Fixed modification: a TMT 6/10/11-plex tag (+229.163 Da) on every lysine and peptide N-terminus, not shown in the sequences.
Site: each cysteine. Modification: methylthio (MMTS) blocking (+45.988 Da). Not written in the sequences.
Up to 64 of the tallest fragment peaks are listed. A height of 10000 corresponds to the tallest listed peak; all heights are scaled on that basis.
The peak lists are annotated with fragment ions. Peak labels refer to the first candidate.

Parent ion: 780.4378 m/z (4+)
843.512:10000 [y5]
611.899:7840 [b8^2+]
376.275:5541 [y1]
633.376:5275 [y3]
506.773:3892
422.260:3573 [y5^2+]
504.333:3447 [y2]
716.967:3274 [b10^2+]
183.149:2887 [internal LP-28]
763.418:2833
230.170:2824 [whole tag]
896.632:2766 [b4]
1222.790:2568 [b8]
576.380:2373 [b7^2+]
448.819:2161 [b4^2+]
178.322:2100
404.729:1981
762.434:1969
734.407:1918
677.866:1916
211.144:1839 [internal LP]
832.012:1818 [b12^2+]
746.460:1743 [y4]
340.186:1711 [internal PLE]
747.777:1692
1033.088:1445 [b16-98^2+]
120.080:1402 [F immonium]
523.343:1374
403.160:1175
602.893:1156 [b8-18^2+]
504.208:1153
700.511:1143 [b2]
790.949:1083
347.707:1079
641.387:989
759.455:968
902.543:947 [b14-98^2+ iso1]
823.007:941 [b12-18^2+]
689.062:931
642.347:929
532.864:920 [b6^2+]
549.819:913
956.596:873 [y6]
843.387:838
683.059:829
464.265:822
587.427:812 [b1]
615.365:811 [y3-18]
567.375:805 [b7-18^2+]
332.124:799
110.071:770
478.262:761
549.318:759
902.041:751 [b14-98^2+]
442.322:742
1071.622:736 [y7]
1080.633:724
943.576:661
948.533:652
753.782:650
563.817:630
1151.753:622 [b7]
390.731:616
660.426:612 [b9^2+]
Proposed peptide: KLPVPASAPLETAS[Phospho]FDLPIEQK (0.60); alternatively KLPVPASAPLET[Phospho]ASFDLPIEQK (0.40)
Localization is not certain.
Protein match: Cardiomyopathy-associated protein 5 (Cmya5, Q70KF4)
Taxon: Mus musculus
Neutral mass: 3117.722 Da

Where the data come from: The sample was prepared from Mus musculus. Conditions of this sample: strain: C57BL/6J; material: quadriceps muscle; extract: TiO2 phosphopeptide enrichment (acetyl-lysine flow-through); sex: female; mixed groups: young, aged, aged + Corylin, pooled reference. Peptides were generated by digestion with trypsin. Mass spectrometer used: Orbitrap Fusion Lumos.